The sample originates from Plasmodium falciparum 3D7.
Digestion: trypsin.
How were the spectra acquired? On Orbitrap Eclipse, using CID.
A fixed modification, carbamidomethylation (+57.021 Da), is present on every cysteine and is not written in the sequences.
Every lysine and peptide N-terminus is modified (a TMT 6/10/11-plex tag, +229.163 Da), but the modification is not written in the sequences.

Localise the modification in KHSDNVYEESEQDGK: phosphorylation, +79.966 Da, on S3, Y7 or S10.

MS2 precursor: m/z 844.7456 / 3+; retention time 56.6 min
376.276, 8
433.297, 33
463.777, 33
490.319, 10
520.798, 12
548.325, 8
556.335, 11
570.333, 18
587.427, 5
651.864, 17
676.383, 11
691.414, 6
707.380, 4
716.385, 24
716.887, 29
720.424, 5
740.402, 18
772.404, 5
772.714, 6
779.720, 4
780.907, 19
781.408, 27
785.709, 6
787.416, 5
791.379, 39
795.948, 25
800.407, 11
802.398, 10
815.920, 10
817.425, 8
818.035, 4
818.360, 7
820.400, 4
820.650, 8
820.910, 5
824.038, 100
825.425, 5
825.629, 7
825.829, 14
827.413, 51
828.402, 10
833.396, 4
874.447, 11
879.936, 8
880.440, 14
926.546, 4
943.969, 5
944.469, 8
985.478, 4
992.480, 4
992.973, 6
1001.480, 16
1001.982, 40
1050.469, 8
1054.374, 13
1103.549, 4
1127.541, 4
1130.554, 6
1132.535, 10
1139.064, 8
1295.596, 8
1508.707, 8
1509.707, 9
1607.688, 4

It sits on S10: KHSDNVYEES(ph)EQDGK. There is a fit between b7++ at 651.864, b8++ at 716.385 and b9++ at 780.907 and S10, and none between b7++ at 651.864, b8++ at 716.385 and b9++ at 780.907 and Y7. There is a fit between b4++ at 463.777, b8++ at 716.385 and b9++ at 780.907 and S10, and none between b4++ at 463.777, b8++ at 716.385 and b9++ at 780.907 and S3.

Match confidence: confident, 99%
Marked peaks:
y2 433.297
b4++ 463.777
b8++ iso1 716.887
b9++ iso1 781.408
b8++ 716.385
b9++ 780.907
b6++ 570.333
b7++ 651.864
b13-H3PO4++ 1001.480
b11-H3PO4++ iso1 880.440
b5++ 520.798
y6-H3PO4 874.447
y4 676.383
y8-H3PO4 1132.535
y11-H3PO4 iso1 1509.707
b13++ 1050.469
b11-H3PO4++ 879.936
y1 376.276
b12-H3PO4++ iso1 944.469
y9-H3PO4 1295.596
y11-H3PO4 1508.707
y3 548.325
y5-H2O 787.416
b12-H3PO4++ 943.969
b1 587.427
b8-H2O++ 707.380
b4 926.546